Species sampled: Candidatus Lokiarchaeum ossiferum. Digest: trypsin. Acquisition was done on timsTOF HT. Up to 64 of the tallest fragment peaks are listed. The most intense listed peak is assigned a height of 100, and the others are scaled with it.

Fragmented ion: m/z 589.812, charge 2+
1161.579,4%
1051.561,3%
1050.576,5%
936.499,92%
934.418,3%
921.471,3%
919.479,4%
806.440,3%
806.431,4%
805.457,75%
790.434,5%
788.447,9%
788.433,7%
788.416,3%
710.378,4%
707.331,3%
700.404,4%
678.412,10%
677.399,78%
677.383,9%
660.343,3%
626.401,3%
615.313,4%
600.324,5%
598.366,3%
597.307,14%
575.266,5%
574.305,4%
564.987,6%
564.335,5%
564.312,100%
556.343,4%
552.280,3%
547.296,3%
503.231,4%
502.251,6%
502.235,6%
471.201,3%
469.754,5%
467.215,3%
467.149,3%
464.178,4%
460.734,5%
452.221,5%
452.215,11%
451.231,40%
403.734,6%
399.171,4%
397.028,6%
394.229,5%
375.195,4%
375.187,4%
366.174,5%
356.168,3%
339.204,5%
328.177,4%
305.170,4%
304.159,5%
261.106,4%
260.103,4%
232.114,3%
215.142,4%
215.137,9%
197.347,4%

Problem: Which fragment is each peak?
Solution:
mz,ion
215.137,a2
304.159,y2
339.204,y5++
356.168,b3-H2O
394.229,y6-H2O++
451.231,y3
502.235,b4
547.296,y4-NH3
564.312,y4
597.307,b5-H2O
615.313,b5
677.399,y5
788.433,y6-NH3
805.457,y6
919.479,y7-NH3
936.499,y7

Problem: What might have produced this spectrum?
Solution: ELMQLLFER
Match probability: 99%